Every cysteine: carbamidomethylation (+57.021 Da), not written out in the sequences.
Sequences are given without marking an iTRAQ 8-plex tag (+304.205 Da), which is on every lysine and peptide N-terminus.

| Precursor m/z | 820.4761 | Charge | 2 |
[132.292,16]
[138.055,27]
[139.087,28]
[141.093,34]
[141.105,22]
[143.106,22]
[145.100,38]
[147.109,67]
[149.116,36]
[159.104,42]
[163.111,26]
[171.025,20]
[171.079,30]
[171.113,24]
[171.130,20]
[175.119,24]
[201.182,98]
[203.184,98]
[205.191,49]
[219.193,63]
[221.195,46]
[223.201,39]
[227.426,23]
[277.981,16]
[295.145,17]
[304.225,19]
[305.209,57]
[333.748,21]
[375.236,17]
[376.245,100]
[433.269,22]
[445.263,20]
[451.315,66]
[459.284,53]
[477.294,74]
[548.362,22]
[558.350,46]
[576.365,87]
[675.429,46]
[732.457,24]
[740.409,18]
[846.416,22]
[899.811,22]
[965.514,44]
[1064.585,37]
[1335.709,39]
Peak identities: 451.315 [y1]; 740.409 [y4]; 965.514 [y7]; 1064.585 [y8]; 376.245 [b1]; 477.294 [b2]; 576.365 [b3]; 675.429 [b4]; 732.457 [b5]; 459.284 [b2-H2O]; 558.350 [b3-H2O]; 548.362 [a3]; 305.209 [intact tag]
Likeliest peptide: ATVVGPADSSK (near certain)
Modified residues: only the fixed ones
Molecular formula: C57[13C]14H122N18[15N]2O23
Calculated monoisotopic mass: 1638.9402 Da
Precursor mass error: -1.6 ppm
Cleavages seen: 7 of 10
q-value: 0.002
Protein's organism: Capra hircus
Neutral mass: 1638.938 Da
Order not fixed by the main ion series: P6-A7, D8-S10

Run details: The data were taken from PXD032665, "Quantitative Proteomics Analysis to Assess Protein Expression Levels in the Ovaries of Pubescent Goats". Sample source (organism): Capra hircus. Sample conditions: strain: Anhui white goat; material: ovary; itraq mix: prepubertal and pubertal ovaries. The proteins underwent trypsin digestion. Acquisition was done on Q Exactive HF.